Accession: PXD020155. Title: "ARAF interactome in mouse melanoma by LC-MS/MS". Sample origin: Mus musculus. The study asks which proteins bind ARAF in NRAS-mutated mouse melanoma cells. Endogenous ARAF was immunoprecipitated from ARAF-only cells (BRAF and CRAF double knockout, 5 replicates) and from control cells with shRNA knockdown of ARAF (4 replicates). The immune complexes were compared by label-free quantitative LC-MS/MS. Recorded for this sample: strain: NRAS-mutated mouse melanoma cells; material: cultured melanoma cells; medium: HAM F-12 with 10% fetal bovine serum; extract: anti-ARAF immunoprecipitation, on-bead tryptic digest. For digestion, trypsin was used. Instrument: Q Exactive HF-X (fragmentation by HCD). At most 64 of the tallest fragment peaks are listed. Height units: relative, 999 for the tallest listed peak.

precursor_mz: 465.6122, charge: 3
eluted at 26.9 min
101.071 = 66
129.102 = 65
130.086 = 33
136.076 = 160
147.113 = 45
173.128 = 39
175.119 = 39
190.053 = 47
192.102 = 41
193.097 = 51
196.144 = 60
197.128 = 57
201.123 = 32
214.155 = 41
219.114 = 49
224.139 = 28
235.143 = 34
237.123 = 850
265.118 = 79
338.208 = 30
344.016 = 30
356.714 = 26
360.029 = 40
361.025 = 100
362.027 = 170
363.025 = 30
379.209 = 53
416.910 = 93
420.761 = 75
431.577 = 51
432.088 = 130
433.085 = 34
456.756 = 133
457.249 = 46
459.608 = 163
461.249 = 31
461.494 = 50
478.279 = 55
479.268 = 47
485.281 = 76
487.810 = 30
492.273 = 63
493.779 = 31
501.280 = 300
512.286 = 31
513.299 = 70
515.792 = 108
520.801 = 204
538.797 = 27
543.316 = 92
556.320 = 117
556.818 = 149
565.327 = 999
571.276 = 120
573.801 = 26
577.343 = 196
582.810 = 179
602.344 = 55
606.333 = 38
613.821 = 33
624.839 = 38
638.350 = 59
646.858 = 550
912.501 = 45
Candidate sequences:
1) QLLAEGINRPRK, probability 90%
Monoisotopic mass: 1393.8154 Da; Precursor mass error: -0.4 ppm; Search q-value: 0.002; Protein: DNA topoisomerase 3-beta-1 (Top3b, Q9Z321); Location: 369-380; Residues whose order the peaks leave open: Q1-L2, G6-R11
Fragment annotation:
  147.113 y1
  420.761 y7(2+)
  485.281 y8(2+)
  520.801 y9(2+)
  577.343 y10(2+)
  129.102 y1-18
  130.086 y1-17
  512.286 y9-17(2+)
  224.139 b2-18
  338.208 b3-17
  101.071 a1
  214.155 a2
  459.608 precursor-18(3+)